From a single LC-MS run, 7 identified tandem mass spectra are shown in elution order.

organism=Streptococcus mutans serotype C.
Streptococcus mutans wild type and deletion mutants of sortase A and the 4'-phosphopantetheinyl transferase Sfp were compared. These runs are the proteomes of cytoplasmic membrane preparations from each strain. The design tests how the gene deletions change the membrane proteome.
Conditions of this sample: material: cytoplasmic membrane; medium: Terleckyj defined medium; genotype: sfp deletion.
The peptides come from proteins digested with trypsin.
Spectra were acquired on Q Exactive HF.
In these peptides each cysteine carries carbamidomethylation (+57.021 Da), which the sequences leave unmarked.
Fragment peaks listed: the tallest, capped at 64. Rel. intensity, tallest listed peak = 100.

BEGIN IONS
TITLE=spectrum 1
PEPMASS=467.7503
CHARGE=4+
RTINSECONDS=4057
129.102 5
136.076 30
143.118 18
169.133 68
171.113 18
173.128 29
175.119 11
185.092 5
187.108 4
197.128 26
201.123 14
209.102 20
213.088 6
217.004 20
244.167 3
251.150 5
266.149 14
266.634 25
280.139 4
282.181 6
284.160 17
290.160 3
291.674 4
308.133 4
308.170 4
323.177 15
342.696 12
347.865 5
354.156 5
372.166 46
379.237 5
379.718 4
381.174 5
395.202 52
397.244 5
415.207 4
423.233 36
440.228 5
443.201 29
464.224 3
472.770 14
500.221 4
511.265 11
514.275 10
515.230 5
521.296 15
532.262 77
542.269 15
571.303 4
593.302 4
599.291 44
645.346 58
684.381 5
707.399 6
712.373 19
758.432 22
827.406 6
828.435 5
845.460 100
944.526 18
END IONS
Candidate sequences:
#1 YAHAVGLDPVSIIHGYR (near certain, 99%)
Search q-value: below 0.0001
Observed mass: 1866.972 Da
Peaks accounted for:
175.12	y1
395.20	y3
532.26	y4
266.63	y4²⁺
645.35	y5
323.18	y5²⁺
758.43	y6
379.72	y6²⁺
845.46	y7
423.23	y7²⁺
944.53	y8
472.77	y8²⁺
521.30	y9²⁺
347.87	y9³⁺
372.17	b3
443.20	b4
542.27	b5
599.29	b6
712.37	b7
827.41	b8
515.23	y4-NH3
828.44	y7-NH3
354.16	b3-H2O
415.21	a4
514.28	a5
684.38	a7
143.12	int. AV-CO
169.13	int. PV-CO
171.11	int. AV
173.13	int. SI-CO
185.09	int. DP-CO
187.11	int. VS
197.13	int. PV
201.12	int. SI
209.10	int. AH
213.09	int. DP
251.15	int. IH
266.15	int. PVS-H2O
280.14	int. AHA
284.16	int. PVS
308.17	int. HAV
397.24	int. PVSI
136.08	imm(Y)

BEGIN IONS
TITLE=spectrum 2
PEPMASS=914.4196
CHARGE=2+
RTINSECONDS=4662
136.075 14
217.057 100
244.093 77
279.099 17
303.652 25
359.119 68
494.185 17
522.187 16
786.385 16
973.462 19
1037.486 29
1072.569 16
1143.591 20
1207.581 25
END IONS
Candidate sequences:
#1 NEDYVAVDVAEM[Oxidation]DITK (very likely, 90%)
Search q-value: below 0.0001
Observed mass: 1826.825 Da
Peaks accounted for:
1037.49	y9
1207.58	y11
244.09	b2
359.12	b3
522.19	b4
1143.59	y11-CH4SO
494.19	a4
279.10	int. DY
136.08	imm(Y)

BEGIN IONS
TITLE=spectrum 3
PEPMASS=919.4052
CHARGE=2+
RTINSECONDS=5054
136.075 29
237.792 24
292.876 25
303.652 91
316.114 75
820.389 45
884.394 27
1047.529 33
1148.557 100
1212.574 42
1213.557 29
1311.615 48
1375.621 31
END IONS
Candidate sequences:
#1 EDAFYTNLEFGTAGM[Oxidation]R (very likely, 90%)
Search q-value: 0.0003
Observed mass: 1836.796 Da
Peaks accounted for:
884.39	y8
1212.57	y11
1375.62	y12
316.11	b3
820.39	y8-CH4SO
1047.53	y10-CH4SO
136.08	imm(Y)

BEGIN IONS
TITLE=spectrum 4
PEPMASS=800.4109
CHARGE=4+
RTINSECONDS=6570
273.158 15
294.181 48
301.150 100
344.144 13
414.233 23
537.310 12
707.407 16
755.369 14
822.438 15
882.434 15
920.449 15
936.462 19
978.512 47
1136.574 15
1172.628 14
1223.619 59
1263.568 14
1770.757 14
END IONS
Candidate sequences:
#1 SNVLVLDDPTNHLDLESISSLNDGLKDFK (very likely, 90%)
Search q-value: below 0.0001
Observed mass: 3197.614 Da
Peaks accounted for:
294.18	y2
537.31	y4
707.41	y6
822.44	y7
936.46	y8
1136.57	y10
1223.62	y11
301.15	b3
414.23	b4
882.43	y16-NH3²⁺
273.16	a3
344.14	int. LDD

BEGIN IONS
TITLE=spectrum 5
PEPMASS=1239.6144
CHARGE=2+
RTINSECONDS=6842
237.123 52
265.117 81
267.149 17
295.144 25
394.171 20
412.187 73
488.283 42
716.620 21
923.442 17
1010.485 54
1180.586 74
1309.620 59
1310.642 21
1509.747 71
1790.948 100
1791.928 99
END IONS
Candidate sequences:
#1 TYFFEPALSIEGLSSGYQGQGVK (very likely, 90%)
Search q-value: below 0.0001
Observed mass: 2477.214 Da
Peaks accounted for:
488.28	y5
923.44	y9
1010.49	y10
1180.59	y12
1309.62	y13
1509.75	y15
1790.95	y18
265.12	b2
412.19	b3
394.17	b3-H2O
237.12	a2
267.15	int. FF-CO
295.14	int. FF

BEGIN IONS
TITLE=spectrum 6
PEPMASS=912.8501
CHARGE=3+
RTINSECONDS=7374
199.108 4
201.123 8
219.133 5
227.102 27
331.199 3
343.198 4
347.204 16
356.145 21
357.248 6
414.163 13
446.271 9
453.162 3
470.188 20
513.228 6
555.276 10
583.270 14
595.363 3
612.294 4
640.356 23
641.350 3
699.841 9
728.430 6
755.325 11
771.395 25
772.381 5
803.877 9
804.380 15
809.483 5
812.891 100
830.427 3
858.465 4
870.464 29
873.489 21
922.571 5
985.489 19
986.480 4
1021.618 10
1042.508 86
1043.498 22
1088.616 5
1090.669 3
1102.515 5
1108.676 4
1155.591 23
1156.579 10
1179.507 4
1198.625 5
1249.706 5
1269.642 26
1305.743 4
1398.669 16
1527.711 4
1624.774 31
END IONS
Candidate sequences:
#1 LLRPDTILVSIM[Oxidation]AVNNEIGSVQPIK (very likely, 90%)
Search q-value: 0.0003
Observed mass: 2735.528 Da
Peaks accounted for:
357.25	y3
728.43	y7
1198.63	y11
858.47	y16²⁺
595.36	b5
809.48	b7
922.57	b8
1108.68	b10
640.36	y12-H2O²⁺
1090.67	b10-H2O

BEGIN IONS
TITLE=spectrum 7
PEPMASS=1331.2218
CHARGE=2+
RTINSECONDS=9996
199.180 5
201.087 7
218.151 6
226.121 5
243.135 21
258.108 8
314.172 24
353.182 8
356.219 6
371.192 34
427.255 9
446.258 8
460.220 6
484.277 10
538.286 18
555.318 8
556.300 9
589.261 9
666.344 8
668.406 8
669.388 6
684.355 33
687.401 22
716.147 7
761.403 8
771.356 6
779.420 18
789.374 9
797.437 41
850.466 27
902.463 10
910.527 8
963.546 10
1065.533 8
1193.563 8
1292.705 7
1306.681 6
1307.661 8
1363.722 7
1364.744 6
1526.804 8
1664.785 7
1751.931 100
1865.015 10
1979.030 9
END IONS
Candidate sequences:
#1 EAILEQLLPQYAESLIYGAIIDAK (near certain, 99%)
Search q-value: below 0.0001
Observed mass: 2660.429 Da
Peaks accounted for:
218.15	y2
446.26	y4
687.40	y7
850.47	y8
963.55	y9
1292.71	y12
1363.72	y13
1526.80	y14
1751.93	y16
1865.02	y17
201.09	b2
314.17	b3
427.26	b4
556.30	b5
684.36	b6
797.44	b7
910.53	b8
669.39	y7-H2O
538.29	b5-H2O
666.34	b6-H2O
779.42	b7-H2O
226.12	int. PQ
243.14	int. LE
258.11	int. EQ
353.18	int. LEQ-H2O
356.22	int. ILE
371.19	int. LEQ
460.22	int. PQYA
484.28	int. ILEQ
589.26	int. PQYAE